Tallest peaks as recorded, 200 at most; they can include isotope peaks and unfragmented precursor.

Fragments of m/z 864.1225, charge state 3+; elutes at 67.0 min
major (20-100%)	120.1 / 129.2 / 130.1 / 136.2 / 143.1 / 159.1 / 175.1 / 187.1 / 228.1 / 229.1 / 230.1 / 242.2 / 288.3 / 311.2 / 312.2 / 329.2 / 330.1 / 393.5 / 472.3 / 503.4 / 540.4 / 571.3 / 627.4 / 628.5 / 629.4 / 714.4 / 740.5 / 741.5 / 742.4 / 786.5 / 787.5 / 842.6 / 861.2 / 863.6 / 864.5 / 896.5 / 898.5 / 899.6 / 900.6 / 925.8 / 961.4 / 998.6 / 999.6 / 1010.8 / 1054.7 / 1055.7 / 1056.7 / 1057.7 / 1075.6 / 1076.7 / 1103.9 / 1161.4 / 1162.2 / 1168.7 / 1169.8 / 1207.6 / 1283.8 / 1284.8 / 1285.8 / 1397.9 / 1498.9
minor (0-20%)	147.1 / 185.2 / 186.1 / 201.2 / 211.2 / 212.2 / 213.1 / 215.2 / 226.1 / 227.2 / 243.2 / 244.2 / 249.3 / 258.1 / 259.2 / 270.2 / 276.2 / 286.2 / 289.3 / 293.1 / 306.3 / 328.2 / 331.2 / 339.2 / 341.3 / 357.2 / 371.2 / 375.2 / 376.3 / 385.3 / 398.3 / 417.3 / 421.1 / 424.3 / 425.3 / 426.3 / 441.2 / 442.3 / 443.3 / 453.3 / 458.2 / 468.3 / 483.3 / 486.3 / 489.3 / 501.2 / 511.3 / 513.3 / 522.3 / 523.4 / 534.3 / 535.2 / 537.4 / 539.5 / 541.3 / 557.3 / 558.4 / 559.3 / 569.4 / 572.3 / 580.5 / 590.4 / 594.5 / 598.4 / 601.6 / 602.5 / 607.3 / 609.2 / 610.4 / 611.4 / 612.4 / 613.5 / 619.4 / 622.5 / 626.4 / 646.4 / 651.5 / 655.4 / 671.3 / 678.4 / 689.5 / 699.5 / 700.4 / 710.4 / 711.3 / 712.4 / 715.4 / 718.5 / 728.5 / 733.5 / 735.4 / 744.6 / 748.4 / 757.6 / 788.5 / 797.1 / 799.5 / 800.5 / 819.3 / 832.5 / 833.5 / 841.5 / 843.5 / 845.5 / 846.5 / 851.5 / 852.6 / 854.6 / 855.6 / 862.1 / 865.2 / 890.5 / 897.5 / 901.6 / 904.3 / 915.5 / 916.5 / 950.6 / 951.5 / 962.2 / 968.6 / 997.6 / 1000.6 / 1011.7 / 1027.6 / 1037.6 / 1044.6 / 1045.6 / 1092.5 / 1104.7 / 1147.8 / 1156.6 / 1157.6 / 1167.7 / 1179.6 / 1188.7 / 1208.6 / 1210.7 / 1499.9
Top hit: (cam)-IVDGEVAEPGAWPWQVAIGINRR
Assignment confidence: less likely, 35%
Measured neutral mass: 2589.346 Da
What each peak is:
143.1 a1
159.1 imm. W
175.1 y1
242.2 a2
270.2 b2
357.2 a3
385.3 b3
442.3 b4
571.3 b5
655.4 y11^2
728.5 y6
748.4 y12^2
799.5 y7
861.2 y15^2
896.5 b16^2
898.5 y8
925.8 y16^2
961.4 y17^2
1010.8 y18^2
1103.9 y20^2
1161.4 y21^2
1210.7 y22^2

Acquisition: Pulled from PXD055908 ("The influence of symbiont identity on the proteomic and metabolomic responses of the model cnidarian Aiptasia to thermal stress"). The sample derives from Exaiptasia diaphana. Protein digestion was performed with trypsin. The fragmentation method was HCD, and the measurements were made on Orbitrap Fusion Lumos. Fragments were measured at unit resolution, so match them within 0.5 m/z.